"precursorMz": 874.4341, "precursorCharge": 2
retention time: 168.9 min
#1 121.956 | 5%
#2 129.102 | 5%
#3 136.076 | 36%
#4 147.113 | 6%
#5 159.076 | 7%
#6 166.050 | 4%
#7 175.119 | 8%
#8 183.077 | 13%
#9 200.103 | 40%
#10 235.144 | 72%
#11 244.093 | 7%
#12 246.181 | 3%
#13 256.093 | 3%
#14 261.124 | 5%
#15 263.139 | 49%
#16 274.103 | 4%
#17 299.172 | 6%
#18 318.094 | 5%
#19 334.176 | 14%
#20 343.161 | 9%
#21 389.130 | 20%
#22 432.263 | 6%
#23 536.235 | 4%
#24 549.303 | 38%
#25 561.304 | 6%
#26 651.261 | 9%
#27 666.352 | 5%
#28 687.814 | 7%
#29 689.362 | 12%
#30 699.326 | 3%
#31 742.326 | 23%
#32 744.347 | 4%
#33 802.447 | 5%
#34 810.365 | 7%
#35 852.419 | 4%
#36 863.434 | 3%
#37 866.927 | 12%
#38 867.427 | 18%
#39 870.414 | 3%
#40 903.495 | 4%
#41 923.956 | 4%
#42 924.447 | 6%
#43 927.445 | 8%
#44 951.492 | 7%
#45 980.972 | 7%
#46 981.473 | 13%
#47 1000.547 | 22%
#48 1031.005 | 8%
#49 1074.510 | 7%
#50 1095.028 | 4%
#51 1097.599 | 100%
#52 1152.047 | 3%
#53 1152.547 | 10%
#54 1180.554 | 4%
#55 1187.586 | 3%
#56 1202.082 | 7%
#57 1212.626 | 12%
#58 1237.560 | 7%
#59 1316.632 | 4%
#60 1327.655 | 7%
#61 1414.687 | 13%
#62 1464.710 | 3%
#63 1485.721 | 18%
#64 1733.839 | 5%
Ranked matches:
  YVASDDPPTIEQWVK (prob. 0.98)
Molecular formula: C80H118N18O26
Precursor error: +4.1 ppm
Neutral mass: 1746.854 Da
Residues the ladder does not order: Y1-V2, E11-Q12
Ion assignments: 129.10 = y1-H2O; 136.08 = imm(Y); 147.11 = y1; 159.08 = int. AS; 235.14 = a2; 246.18 = y2; 256.09 = int. ASD-H2O; 263.14 = b2; 274.10 = int. ASD; 318.09 = int. SDD; 334.18 = b3; 389.13 = int. ASDD; 432.26 = y3; 536.24 = b5; 549.30 = y9^2; 651.26 = b6; 689.36 = y5; 699.33 = y12-NH3^2; 802.45 = y6; 903.50 = y7; 1000.55 = y8; 1097.60 = y9; 1212.63 = y10; 1327.66 = y11; 1414.69 = y12; 1485.72 = y13

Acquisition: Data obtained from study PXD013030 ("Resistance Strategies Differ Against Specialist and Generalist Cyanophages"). Conditions of this sample: organism: Synechococcus; treatment: cyanophage infection. Digestion of the proteins employed trypsin. Data were collected with HCD fragmentation on Q Exactive.